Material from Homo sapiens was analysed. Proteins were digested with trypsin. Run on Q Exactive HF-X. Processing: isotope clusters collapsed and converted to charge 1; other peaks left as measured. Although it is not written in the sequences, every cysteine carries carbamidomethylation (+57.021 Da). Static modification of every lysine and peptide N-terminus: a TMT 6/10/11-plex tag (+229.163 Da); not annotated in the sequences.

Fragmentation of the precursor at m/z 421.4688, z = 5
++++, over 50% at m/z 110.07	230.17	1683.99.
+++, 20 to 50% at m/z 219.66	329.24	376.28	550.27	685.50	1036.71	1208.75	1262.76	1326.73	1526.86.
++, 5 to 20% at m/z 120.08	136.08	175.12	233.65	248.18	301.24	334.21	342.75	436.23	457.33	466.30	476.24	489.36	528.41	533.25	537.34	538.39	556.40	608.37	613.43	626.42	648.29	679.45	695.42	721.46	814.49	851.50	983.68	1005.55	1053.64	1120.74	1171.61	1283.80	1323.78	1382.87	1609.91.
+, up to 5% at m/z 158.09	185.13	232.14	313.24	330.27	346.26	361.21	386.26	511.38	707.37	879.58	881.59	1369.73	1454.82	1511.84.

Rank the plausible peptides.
{"VHAALVYHKHLK": 0.99}

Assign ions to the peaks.
whole tag 230.17, immonium H 110.07, b1 329.24, y1 376.28, b2(2+) 233.65, a1 301.24, b4 608.37, y2 489.36, y3 626.42, b2 466.30, y5 1120.74, y4 983.68, b3 537.34, y6 1283.80, b5 721.46, immonium Y 136.08, y7 1382.87